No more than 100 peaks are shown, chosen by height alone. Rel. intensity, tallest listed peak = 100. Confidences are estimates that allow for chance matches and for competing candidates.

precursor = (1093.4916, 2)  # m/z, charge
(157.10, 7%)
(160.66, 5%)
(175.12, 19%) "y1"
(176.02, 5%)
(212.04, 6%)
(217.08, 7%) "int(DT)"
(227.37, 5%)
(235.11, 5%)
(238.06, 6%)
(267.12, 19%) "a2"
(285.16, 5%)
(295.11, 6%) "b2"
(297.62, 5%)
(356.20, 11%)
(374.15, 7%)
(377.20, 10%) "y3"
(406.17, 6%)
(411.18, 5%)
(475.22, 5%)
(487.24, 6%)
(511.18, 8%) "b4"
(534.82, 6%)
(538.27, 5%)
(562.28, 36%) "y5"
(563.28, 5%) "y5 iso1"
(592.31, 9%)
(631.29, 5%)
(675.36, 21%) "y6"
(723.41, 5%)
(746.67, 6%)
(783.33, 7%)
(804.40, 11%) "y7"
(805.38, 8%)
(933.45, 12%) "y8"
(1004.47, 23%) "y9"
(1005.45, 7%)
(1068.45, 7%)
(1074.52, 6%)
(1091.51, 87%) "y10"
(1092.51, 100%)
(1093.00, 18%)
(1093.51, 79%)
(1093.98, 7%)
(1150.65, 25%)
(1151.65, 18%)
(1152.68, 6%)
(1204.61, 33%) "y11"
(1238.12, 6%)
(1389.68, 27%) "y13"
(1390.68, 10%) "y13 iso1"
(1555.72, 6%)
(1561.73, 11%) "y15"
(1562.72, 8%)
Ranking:
#1 MYDTNGDGQISAEELGQAMR [very strong, 99%]
Mods: none
Molecular formula: C88H140N26O35S2
Explained intensity: 44%
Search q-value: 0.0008
Source protein: EF-hand domain-containing protein (NEMVEDRAFT_v1g161862, A7RRE8)
Location: 19-38
Protein's organism: Nematostella vectensis

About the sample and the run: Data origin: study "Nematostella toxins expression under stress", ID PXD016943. Sample source (organism): Nematostella vectensis. Experimental condition: material: whole polyps (3 females pooled); strain: North Carolina population; treatment: control (20 °C, normal conditions). Protease: trypsin. Fragmentation was carried out by HCD, with Q Exactive as the instrument.